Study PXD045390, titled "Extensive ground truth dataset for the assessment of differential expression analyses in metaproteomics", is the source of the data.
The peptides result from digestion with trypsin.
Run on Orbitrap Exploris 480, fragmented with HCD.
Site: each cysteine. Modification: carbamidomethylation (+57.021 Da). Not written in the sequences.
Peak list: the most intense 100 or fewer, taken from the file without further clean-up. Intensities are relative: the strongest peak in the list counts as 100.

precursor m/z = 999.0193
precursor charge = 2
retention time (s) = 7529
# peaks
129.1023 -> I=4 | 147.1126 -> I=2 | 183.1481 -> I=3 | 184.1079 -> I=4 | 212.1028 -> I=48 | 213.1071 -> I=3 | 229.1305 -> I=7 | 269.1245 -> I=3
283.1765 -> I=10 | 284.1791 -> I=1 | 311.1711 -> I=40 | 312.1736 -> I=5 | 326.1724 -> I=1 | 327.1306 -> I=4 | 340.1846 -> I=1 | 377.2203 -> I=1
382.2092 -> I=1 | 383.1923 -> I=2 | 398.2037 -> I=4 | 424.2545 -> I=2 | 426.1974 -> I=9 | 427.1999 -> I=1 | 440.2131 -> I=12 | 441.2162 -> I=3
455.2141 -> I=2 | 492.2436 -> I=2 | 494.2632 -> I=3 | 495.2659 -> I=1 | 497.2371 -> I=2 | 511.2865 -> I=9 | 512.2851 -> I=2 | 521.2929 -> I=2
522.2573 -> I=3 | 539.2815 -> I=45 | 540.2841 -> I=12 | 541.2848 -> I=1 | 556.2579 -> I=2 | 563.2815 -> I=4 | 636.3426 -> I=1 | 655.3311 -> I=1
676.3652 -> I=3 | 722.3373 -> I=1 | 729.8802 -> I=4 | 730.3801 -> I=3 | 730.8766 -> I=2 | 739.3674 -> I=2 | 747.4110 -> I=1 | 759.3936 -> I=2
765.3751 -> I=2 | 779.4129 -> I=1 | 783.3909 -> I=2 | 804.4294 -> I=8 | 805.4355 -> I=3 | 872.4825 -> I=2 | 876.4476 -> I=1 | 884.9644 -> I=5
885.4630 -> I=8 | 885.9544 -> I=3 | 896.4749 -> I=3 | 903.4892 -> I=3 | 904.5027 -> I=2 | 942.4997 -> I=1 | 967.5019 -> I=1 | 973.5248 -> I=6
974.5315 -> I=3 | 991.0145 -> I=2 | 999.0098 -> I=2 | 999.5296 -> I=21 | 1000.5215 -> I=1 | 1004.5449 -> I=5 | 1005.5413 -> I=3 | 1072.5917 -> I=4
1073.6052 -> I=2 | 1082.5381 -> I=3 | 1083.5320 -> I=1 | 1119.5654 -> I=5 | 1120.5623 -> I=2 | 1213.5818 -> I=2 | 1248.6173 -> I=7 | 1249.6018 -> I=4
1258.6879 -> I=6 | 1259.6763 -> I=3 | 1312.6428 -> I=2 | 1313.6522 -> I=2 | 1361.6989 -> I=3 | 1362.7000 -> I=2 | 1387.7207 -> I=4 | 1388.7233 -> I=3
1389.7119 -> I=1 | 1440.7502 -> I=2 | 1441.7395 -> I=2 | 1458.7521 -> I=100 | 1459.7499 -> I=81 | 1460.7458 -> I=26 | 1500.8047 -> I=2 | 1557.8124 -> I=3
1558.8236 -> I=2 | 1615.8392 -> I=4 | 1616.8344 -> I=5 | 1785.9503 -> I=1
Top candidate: LDPNVPIEDTVGAIADMVK - near certain
Chemical formula: C87H145N21O30S; Monoisotopic mass: 1996.0187 Da; Matched intensity: 70%; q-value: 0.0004; Measured neutral mass: 1996.024 Da
Peak assignments: {"147.11": "y1", "377.22": "y3", "492.24": "y4", "563.28": "y5", "676.37": "y6", "747.41": "y7", "804.43": "y8", "903.49": "y9", "1004.54": "y10", "1119.57": "y11", "1248.62": "y12", "1361.70": "y13", "1458.75": "y14", "729.88": "y14++", "1557.81": "y15", "779.41": "y15++", "884.96": "y17++", "326.17": "b3", "440.21": "b4", "539.28": "b5", "636.34": "b6", "129.10": "y1-H2O", "494.26": "y10-NH3++", "1440.75": "y14-H2O", "876.45": "y17-NH3++", "522.26": "b5-NH3", "511.29": "a5", "999.01": "precursor++", "311.17": "int. PNV", "327.13": "int. DPN", "340.18": "int. PIE", "424.25": "int. NVPI", "426.20": "int. DPNV", "455.21": "int. PIED", "556.26": "int. PIEDT", "655.33": "int. PIEDTV", "312.17": "int. PNV 13C", "427.20": "int. DPNV 13C", "441.22": "b4 13C", "512.29": "a5 13C", "540.28": "b5 13C", "541.28": "b5 13C2", "730.38": "y14++ 13C", "730.88": "y14++ 13C2", "805.44": "y8 13C", "885.46": "y17++ 13C", "1005.54": "y10 13C", "1120.56": "y11 13C", "1362.70": "y13 13C", "1459.75": "y14 13C", "1460.75": "y14 13C2", "1558.82": "y15 13C"}
Further peaks fit a co-eluting peptide: NPGIDLEWVTLEENVLR [z=2] - b2 212.10, b3 269.12, b4 382.21, b5 497.24, y7 872.48, y8 973.52, y11 1387.72, y12 1500.80, y13 1615.84